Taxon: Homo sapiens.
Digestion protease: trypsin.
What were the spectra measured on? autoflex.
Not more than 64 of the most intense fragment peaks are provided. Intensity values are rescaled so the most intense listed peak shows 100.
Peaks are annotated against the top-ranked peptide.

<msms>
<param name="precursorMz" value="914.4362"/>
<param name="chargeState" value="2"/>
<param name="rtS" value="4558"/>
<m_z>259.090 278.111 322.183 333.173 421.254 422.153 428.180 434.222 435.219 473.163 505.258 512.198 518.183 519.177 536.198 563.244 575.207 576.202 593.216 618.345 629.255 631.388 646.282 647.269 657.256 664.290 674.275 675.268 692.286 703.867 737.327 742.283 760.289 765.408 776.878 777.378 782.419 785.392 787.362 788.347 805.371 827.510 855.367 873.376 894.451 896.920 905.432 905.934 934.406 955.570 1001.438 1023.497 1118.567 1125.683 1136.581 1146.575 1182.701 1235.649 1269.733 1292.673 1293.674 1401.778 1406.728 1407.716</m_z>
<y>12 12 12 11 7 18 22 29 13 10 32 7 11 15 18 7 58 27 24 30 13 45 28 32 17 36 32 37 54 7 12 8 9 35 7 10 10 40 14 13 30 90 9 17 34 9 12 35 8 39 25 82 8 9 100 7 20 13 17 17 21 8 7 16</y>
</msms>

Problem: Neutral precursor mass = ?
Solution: In daltons, 1826.858, from (m/z − 1.00728) × 2.

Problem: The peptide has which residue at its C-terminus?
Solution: Lysine (K)

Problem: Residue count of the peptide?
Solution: 16 residues.

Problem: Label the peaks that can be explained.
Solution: 333.173: y3 +GEK | 434.222: y4 +T | 505.258: y5 +A | 618.345: y6 +L | 765.408: y7 +F | 894.451: y8 +E | 1023.497: y9 +E | 1136.581: y10 +I | 1235.649: y11 +V | 1292.673: y12 +G | 1406.728: y13 +N | 703.867: y13^2 | 785.392: y14^2 +Y | 259.090: b2 +EE | 422.153: b3 +Y | 536.198: b4 +N | 593.216: b5 +G | 692.286: b6 +V | 805.371: b7 +I | 934.406: b8 +E | 1118.567: y10-H2O | 776.878: y14-NH3^2 | 518.183: b4-H2O | 519.177: b4-NH3 | 575.207: b5-H2O | 576.202: b5-NH3 | 674.275: b6-H2O | 675.268: b6-NH3 | 787.362: b7-H2O | 788.347: b7-NH3 | 664.290: a6 | 777.378: a7 | 905.432: precursor-H2O^2 | 905.934: precursor-NH3^2 | 278.111: int. YN | 1293.674: y12 iso1

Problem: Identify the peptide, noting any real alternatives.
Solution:
1) EEYNGVIEEFLATGEK - 99%
Apparently also in the isolation window: TYYMSGGLQPVPIVFR (2+), giving 421.254: y3 | 428.180: b3 | 631.388: y5 | 827.510: y7 | 873.376: b8 | 955.570: y8 | 1001.438: b9 | 1182.701: y11 | 1269.733: y12